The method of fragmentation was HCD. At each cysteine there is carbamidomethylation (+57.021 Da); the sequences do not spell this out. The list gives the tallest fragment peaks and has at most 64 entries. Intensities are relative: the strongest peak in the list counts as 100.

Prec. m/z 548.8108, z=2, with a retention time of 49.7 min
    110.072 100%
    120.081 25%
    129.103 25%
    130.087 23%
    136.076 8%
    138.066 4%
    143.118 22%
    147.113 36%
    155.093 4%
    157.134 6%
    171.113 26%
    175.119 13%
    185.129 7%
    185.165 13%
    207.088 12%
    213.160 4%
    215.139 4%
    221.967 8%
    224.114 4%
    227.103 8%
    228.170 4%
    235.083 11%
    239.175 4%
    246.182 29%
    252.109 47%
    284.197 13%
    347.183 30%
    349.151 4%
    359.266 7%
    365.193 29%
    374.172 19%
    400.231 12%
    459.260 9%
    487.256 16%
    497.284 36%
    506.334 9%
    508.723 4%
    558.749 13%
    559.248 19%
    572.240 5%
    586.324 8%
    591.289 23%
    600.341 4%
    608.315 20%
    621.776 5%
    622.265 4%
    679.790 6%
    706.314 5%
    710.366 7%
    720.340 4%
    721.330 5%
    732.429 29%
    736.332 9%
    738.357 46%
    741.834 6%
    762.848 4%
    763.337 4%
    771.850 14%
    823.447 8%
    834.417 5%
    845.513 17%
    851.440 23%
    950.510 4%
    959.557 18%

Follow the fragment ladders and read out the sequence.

Neutral mass 1095.607 Da (precursor m/z 548.8108, 2+).

y ions read from the C-terminal end; the starting point is water plus a proton (19.018):
y1 147.113: +128.095 = K
y2 246.182: +99.069 = V
y3 359.266: +113.084 = L/I
y4 506.334: +147.068 = F
y6 732.429: +226.095 = maybe E + P; order not shown
y7 845.513: +113.084 = L/I
y8 959.557: +114.044 = N
Remaining mass between the last y ion and MH+: 137.06 = H

b series (read from the N-terminus; start 1.007, a proton):
b2 252.109: +251.102 = maybe H + N; order not shown
b3 365.193: +113.084 = L/I
b5 591.289: +226.096 = maybe E + P; order not shown
b6 738.357: +147.068 = F
b7 851.440: +113.083 = L/I
b8 950.510: +99.070 = V
What is left from the last b ion to MH+ less water: 128.09 = K

These singly charged ions give only part of the sequence: HNL{226.096}FLVK. Each L may be isoleucine.

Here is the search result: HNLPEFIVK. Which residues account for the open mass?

Gap 226.096 -> PE (226.095)
Total: 1095.608 Da calculated, 1095.607 Da from the precursor.

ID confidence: confident, 99%
Assigned peaks:
y1 147.113
y2 246.182
y3 359.266
y4 506.334
y6 732.429
y7 845.513
y8 959.557
b2 252.109
b3 365.193
b5 591.289
b6 738.357
b7 851.440
b8 950.510
y1-H2O 129.103
y1-NH3 130.087
y2-H2O 228.170
b2-NH3 235.083
b3-H2O 347.183
b6-H2O 720.340
b6-NH3 721.330
b7-NH3 834.417
a2 224.114
a6 710.366
a7 823.447
internal-IV-CO 185.165
internal-IV 213.160
internal-PE 227.103
internal-PEF 374.172
internal-LPEF 487.256
internal-PEFIV 586.324
Imm-H 110.072
Imm-F 120.081